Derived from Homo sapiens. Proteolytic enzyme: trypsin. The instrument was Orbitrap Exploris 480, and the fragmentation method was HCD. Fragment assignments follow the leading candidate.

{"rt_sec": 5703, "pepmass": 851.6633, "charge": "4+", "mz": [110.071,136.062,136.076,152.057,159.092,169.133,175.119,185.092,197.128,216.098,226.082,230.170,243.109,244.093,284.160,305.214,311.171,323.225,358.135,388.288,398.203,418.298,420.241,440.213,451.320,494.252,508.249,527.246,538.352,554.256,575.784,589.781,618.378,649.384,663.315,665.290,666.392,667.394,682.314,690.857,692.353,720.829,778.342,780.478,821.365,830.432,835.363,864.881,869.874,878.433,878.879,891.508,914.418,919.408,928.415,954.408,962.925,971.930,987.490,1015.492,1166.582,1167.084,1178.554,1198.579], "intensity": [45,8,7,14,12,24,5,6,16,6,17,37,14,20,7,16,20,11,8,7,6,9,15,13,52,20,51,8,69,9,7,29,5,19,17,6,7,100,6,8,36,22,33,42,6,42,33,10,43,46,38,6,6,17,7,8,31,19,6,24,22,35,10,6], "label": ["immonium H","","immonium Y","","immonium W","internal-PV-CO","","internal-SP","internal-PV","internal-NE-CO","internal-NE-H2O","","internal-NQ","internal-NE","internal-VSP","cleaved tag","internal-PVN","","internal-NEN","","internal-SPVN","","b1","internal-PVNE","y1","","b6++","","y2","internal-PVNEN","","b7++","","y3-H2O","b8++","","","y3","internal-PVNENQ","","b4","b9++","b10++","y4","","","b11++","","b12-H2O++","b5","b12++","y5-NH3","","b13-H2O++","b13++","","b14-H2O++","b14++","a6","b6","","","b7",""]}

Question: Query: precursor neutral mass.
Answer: 3402.624 Da, calculated as (m/z − 1.00728) × 4.

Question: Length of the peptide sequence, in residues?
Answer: 24 residues long.

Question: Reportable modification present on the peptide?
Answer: Yes. Modification(s): a TMTpro tag on the N-terminus and a TMTpro tag on K24.

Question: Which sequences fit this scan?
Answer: [TMTpro]-DSGQWHYFDDNSVSPVNENQIESK[TMTpro]
Assignment confidence: high